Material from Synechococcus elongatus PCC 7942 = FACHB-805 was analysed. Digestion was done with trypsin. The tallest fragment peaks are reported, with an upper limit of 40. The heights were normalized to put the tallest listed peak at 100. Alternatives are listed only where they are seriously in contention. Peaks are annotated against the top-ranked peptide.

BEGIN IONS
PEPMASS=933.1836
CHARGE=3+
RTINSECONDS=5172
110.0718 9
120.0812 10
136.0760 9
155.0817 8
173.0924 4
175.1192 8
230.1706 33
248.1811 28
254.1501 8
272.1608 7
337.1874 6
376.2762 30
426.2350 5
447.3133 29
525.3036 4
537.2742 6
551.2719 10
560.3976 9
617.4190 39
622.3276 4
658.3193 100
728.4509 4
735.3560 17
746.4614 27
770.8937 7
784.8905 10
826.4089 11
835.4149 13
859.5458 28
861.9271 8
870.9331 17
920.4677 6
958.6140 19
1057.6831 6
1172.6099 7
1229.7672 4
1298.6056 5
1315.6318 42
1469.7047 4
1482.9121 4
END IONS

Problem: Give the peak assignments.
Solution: 376.2762 -> y1 +K(tmt), 447.3133 -> y2 +A, 560.3976 -> y3 +L, 617.4190 -> y4 +G, 746.4614 -> y5 +E, 859.5458 -> y6 +L, 958.6140 -> y7 +V, 1057.6831 -> y8 +V, 1229.7672 -> y10 +TA, 1482.9121 -> y13 +PGV, 551.2719 -> b7++, 1315.6318 -> b9 +VD, 658.3193 -> b9++, 1469.7047 -> b11 +PG, 735.3560 -> b11++, 784.8905 -> b12++ +V, 835.4149 -> b13++ +T, 870.9331 -> b14++ +A, 920.4677 -> b15++ +V, 728.4509 -> y5-H2O, 1298.6056 -> b9-NH3, 826.4089 -> b13-H2O++, 861.9271 -> b14-H2O++, 155.0817 -> int(PG), 173.0924 -> int(TA), 254.1501 -> int(PGV), 272.1608 -> int(VTA), 426.2350 -> int(PGVTA), 525.3036 -> int(PGVTAV), 120.0812 -> Imm-F, 136.0760 -> Imm-Y, 230.1706 -> tag ion

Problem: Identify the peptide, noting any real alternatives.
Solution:
1. (tmt)-RSGTYFC(cam)VDPGVTAVVLEGLAK(tmt) (99%)

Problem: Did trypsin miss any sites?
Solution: 1 missed, following R1.

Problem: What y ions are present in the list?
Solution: y1, y2, y3, y4, y5, y6, y7, y8, y10 and y13.

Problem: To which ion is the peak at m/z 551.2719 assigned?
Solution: That's b7++ at m/z 551.2719, in other words the first 7 residues (RSGTYFC), charge 2+.

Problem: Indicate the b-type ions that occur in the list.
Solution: b7, b9, b11, b12, b13, b14 and b15.